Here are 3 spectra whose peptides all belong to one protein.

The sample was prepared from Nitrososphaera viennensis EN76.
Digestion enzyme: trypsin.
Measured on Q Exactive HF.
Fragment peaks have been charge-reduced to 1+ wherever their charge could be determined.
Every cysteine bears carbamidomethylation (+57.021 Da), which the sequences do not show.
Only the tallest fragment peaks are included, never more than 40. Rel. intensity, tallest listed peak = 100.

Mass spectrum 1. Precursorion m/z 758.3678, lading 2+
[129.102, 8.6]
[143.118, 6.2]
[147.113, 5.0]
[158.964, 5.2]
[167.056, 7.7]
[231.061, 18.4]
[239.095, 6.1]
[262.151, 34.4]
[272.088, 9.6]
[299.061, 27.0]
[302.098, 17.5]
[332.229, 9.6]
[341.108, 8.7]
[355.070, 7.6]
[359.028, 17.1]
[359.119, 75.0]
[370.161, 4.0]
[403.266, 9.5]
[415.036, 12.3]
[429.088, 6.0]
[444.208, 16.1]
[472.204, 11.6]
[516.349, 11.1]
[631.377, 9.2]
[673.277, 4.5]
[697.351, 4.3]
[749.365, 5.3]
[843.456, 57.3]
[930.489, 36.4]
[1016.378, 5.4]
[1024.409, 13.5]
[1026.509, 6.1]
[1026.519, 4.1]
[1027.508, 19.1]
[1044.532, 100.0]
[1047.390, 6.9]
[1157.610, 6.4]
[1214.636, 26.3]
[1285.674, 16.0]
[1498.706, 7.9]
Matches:
1) DDAGINSPDDLAGKK - 0.99
Peaks accounted for:
* 1044.532 = y10
* 359.119 = b4
* 843.456 = y8
* 930.489 = y9
* 1214.636 = y12
* 1027.508 = y10-NH3
* 231.061 = b2
* 302.098 = b3
* 444.208 = a5
* 1285.674 = y13
* 472.204 = b5
* 516.349 = y5
* 332.229 = y3
* 403.266 = y4
* 631.377 = y6
* 341.108 = b4-H2O
* 129.102 = y1-H2O
* 1157.610 = y11
* 749.365 = precursor-H2O 2+
* 147.113 = y1
* 673.277 = b7
* 1026.519 = y10-H2O

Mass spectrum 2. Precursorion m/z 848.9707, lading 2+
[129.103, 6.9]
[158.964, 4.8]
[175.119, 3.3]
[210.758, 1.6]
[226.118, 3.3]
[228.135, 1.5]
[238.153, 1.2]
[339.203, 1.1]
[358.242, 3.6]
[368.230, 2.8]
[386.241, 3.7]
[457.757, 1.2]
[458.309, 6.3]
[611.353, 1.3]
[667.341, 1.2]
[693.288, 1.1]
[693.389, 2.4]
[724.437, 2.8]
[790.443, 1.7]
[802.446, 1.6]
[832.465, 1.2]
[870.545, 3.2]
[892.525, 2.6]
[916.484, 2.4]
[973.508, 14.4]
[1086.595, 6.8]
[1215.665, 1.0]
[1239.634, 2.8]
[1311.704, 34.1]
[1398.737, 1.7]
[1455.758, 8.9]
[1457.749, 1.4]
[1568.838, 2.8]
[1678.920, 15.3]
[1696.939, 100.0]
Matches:
1) KLGSPQLGNTQDVALR - 0.99
Peaks accounted for:
* 1696.939 = precursor
* 1311.704 = y12
* 973.508 = y9
* 1455.758 = y14
* 1086.595 = y10
* 458.309 = y4
* 386.241 = b4
* 175.119 = y1
* 1239.634 = b12
* 368.230 = b4-H2O
* 1568.838 = y15
* 724.437 = b7
* 916.484 = y8
* 1398.737 = y13
* 802.446 = y7
* 611.353 = b6
* 339.203 = PQL internal

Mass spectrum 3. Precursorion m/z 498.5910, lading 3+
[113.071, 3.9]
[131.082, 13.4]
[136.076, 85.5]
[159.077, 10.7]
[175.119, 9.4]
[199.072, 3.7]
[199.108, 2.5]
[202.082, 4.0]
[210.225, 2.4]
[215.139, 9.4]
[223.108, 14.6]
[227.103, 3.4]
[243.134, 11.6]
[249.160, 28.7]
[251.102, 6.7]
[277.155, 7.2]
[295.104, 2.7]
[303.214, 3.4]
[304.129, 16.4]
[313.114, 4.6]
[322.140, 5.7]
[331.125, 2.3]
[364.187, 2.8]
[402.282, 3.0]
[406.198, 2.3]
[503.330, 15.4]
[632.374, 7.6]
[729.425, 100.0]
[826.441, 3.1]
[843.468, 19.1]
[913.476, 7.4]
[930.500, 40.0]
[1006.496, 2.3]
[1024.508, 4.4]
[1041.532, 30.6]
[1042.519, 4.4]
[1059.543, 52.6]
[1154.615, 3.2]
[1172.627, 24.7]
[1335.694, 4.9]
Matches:
1) ASYIESNPETVKR - 0.99
Peaks accounted for:
* 729.425 = y6
* 136.076 = immonium Y
* 1059.543 = y9
* 930.500 = y8
* 1041.532 = y9-H2O
* 249.160 = YI-CO internal
* 1172.627 = y10
* 843.468 = y7
* 304.129 = b3-H2O
* 503.330 = y4
* 223.108 = SY-CO internal
* 131.082 = a2
* 243.134 = IE internal
* 159.077 = b2
* 175.119 = y1
* 215.139 = IE-CO internal
* 632.374 = y5
* 913.476 = y8-NH3
* 277.155 = YI internal
* 251.102 = SY internal
* 322.140 = b3
* 1335.694 = y11
* 313.114 = ESN-H2O internal
* 1042.519 = y9-NH3
* 202.082 = SN internal
* 227.103 = PE internal
* 303.214 = y2
* 1154.615 = y10-H2O
* 826.441 = y7-NH3
* 402.282 = y3
* 364.187 = SYI internal
* 199.108 = PE-CO internal
* 406.198 = YIE internal
* 331.125 = ESN internal

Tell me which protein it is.
ABC uptake transporter, substrate-binding protein (NVIE_028050, A0A060HUG7).

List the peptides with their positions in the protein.
DDAGINSPDDLAGKK (131-145), KLGSPQLGNTQDVALR (145-160), ASYIESNPETVKR (239-251).

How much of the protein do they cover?
Together they cover 43 out of 351 residues (12%).